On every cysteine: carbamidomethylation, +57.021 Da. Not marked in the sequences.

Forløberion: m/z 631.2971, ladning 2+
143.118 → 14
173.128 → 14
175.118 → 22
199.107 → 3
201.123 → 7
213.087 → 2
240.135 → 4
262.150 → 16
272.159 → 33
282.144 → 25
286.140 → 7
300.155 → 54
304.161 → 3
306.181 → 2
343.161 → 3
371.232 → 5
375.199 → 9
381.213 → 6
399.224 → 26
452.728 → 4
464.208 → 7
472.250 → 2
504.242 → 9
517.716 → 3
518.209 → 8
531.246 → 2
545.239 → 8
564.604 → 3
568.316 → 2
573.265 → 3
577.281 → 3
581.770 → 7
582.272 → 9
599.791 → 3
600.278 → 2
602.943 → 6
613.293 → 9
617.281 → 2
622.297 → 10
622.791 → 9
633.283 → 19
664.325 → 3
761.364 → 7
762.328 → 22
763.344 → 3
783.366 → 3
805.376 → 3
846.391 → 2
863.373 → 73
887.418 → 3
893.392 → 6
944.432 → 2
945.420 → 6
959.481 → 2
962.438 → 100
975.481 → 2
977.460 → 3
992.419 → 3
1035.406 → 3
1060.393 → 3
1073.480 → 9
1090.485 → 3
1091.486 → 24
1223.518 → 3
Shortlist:
* (ac)-KEVTEEEAER | 90%
* K(ac)EVTEEEAER | 5%
The peaks do not settle the modification site.
Modified residues: acetylation on the N-terminus | Molecular formula: C51H84N14O23 | Error: -3.0 ppm | Intensity explained: 74% | Organism: Homo sapiens | Neutral mass: 1260.580 Da
Matched peaks for the first candidate: y8 (962.438) | y7 (863.373) | b2 (300.155) | a2 (272.159) | b3 (399.224) | b2-H2O (282.144) | y9 (1091.486) | y1 (175.118) | y6 (762.328) | y5 (633.283) | internal VT-CO (173.128) | a1 (143.118) | parent-H2O(2+) (622.297) | y4 (504.242) | parent-NH3(2+) (622.791) | y3 (375.199) | y9-H2O (1073.480) | internal VT (201.123) | b3-H2O (381.213) | y8-NH3 (945.420) | a3 (371.232) | y2 (304.161) | y8-H2O (944.432)

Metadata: This sample is of Homo sapiens origin. Sample details: run type: fraction series; strain: Jurkat; material: cell lysate; extract: ubiquitinated peptides (COFRADIC enrichment); method: Q Exactive. Proteins were digested with trypsin. Fragmentation by HCD.